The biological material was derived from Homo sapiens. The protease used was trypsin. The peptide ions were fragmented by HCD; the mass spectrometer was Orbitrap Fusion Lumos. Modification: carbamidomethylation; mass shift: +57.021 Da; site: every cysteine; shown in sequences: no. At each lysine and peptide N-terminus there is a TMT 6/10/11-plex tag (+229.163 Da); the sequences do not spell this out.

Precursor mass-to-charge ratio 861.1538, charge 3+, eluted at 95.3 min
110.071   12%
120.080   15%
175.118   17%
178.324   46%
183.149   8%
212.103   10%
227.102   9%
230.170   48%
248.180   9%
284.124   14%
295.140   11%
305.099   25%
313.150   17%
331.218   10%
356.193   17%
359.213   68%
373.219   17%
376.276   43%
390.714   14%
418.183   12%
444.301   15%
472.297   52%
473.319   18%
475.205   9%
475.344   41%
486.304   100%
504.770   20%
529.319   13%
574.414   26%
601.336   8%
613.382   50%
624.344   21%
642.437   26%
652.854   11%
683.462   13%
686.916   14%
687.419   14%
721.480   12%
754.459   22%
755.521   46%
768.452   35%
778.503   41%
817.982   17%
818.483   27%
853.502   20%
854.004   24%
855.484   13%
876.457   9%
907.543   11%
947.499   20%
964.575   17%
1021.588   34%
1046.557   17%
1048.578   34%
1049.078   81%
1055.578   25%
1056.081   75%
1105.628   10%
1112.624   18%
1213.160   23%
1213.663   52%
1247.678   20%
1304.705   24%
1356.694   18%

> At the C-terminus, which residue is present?
Arginine, written R.

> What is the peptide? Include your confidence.
EIPLAKDFYVAFQDLPTR
Match confidence: 99%

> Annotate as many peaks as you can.
486.30  y4
1049.08  b14²⁺ isotope
359.21  b1
472.30  b2
613.38  b7²⁺
230.17  whole tag
768.45  b9²⁺
1048.58  b14²⁺
818.48  b10²⁺ isotope
1055.58  y16²⁺
854.00  b11²⁺ isotope
947.50  y8
853.50  b11²⁺
1356.69  y11
356.19  y3-NH3
817.98  b10²⁺
373.22  y3
1046.56  y9
175.12  y1
444.30  a2
120.08  immonium F
687.42  b8²⁺ isotope
686.92  b8²⁺
855.48  prec-NH3³⁺
331.22  a1
876.46  y7
601.34  y5

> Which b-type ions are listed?
b1, b2, b7, b8, b9, b10, b11 and b14.